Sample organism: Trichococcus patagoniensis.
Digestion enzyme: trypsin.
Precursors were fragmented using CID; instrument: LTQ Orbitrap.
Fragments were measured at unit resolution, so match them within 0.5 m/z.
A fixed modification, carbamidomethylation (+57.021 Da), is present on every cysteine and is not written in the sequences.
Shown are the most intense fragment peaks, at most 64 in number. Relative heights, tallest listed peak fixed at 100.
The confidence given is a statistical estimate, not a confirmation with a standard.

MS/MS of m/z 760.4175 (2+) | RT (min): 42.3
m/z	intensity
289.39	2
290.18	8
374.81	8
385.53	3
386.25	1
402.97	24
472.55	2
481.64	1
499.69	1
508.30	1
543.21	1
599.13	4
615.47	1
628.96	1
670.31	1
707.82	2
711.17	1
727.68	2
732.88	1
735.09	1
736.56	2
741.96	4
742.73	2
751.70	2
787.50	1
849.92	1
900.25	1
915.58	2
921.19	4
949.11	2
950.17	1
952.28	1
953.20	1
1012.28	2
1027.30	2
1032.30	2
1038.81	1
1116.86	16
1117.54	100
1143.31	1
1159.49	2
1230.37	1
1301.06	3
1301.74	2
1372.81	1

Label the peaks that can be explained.
b3 at 290.18 | a4 at 374.81 | b4 at 402.97 | b6 at 599.13 | y8 at 921.19 | b10 at 1012.28 | y10 at 1117.54 | b11 at 1159.49

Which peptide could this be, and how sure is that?
AM(ox)AIPVADNLFTLK, probability 99%

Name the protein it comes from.
Septation ring formation regulator EzrA (ezrA, A0A2T5IR57), residues 42 to 55.